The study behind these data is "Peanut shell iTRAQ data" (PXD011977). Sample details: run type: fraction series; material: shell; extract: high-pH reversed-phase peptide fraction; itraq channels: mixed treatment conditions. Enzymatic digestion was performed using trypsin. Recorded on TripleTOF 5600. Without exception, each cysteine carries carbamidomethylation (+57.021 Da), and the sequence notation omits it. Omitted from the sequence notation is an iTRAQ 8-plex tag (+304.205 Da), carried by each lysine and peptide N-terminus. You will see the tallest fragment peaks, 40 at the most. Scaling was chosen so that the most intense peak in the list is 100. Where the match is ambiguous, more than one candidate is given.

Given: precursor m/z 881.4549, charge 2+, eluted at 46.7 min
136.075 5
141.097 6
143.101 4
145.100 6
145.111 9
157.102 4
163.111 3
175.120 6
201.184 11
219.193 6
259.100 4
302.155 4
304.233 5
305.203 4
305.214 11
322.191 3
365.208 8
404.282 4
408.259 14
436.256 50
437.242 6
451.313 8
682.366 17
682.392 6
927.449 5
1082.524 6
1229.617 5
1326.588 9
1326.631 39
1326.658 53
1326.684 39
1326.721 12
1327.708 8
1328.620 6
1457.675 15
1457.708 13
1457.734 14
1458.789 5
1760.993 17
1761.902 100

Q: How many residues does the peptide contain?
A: It contains 12 residues.

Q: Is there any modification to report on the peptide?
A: Yes, namely deamidation on N7.

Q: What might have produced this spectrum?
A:
* MPFGVEN[Deamidated]NVFFR (very likely, 95%)

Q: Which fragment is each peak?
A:
175.120 y1
322.191 y2
682.366 y5
1082.524 y9
1229.617 y10
1326.658 y11
436.256 b1
408.259 a1
1761.902 parent
305.214 cleaved tag